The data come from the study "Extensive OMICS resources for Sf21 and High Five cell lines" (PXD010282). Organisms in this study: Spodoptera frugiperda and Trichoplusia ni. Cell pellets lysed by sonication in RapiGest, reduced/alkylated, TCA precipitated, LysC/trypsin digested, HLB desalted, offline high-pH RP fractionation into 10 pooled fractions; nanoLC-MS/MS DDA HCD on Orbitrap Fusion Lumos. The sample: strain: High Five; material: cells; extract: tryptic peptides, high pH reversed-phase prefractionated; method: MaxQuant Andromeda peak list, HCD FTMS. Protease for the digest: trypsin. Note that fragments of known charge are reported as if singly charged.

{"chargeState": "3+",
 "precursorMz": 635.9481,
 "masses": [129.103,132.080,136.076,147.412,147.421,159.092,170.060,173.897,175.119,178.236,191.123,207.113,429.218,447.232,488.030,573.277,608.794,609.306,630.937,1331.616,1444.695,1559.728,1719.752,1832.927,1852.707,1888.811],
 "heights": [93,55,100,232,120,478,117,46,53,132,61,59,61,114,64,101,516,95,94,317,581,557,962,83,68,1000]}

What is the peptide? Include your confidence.
WC[Carbamidomethyl]DLDAHDNDRFVSR
Chance of being right: 99%
Next best: none in contention

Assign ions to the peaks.
1719.75: y14 | 1444.70: y12 | 1559.73: y13 | 608.79: y10^2 | 159.09: imm W | 1331.62: y11 | 447.23: y7^2 | 573.28: y9^2 | 175.12: y1